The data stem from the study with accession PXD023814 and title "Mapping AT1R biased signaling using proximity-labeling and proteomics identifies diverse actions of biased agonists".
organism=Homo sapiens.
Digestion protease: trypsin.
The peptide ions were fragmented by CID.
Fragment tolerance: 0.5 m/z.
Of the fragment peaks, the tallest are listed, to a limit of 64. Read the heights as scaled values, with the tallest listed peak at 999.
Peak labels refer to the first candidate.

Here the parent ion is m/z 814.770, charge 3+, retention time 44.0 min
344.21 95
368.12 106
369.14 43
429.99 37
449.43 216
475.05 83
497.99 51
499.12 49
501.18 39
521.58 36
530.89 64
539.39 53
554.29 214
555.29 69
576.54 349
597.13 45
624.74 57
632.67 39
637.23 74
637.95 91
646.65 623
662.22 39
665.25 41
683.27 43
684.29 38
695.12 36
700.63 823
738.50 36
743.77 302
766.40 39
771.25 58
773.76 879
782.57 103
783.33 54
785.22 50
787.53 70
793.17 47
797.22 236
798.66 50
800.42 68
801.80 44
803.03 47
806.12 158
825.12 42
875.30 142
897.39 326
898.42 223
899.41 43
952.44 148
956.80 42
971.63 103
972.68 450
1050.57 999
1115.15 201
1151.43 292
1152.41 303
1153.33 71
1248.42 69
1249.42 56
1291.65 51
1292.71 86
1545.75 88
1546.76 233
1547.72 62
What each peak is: {"662.22": "y6", "1151.43": "y10", "576.54": "y10++", "1545.75": "y14", "773.76": "y14++", "952.44": "y15++ +K[+229.1629]", "700.63": "y17+++ +PV", "743.77": "y18+++ +E", "344.21": "b3 +TLE", "897.39": "b6 +PVK[+229.1629]", "449.43": "b6++", "497.99": "b7++ +P", "1291.65": "b10 +PTV", "646.65": "b10++", "695.12": "b11++ +P", "956.80": "b15++", "800.42": "b13-H2O++", "898.42": "b6 isotope"}
Shortlist:
* TLEPVK[+229.1629]PPTVPNDYMTSPAR [confident]
Mods: a TMT 6/10/11-plex tag on K6 | Elemental formula: C106[13C]4H177N26[15N]O33S | Matched intensity: 48% | Bond coverage: 9 of 19 | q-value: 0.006 | Species: Homo sapiens | Neutral mass: 2441.288 Da | Order not shown by the fragments: T1-L2, P4-V5, P8-V10, N12-Y14, T16-R20